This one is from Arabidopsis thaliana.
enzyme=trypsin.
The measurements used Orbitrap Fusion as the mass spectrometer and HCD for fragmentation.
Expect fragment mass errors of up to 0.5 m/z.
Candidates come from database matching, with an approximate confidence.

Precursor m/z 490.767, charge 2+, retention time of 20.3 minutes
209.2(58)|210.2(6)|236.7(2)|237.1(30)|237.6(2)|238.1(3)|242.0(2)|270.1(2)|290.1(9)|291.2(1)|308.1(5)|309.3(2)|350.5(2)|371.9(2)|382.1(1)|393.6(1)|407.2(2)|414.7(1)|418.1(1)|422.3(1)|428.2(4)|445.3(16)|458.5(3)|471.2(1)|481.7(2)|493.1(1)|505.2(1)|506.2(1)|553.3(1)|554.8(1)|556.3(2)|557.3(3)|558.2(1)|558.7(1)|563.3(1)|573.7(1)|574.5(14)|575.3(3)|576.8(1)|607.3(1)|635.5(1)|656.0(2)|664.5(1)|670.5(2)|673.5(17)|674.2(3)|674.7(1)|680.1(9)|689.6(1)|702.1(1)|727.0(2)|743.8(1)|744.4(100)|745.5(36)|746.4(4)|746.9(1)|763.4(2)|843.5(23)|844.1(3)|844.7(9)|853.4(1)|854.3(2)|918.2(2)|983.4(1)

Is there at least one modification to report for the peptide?
No reportable modification.

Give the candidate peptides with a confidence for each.
HVAVEAGAAR
Assignment confidence: firm, 99%
Close rivals: none in contention

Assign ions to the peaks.
* 744.4 = y8
* 209.2 = a2
* 745.5 = y8 isotope
* 237.1 = b2
* 843.5 = y9
* 673.5 = y7
* 445.3 = y5
* 574.5 = y6
* 290.1 = b3-H2O
* 308.1 = b3
* 428.2 = y5-NH3
* 557.3 = y6-NH3
* 575.3 = y6 isotope
* 407.2 = b4
* 558.2 = y6-NH3 isotope

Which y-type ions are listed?
y5, y6, y7, y8 and y9.

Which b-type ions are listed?
b2, b3 and b4.

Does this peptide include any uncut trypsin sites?
It has none.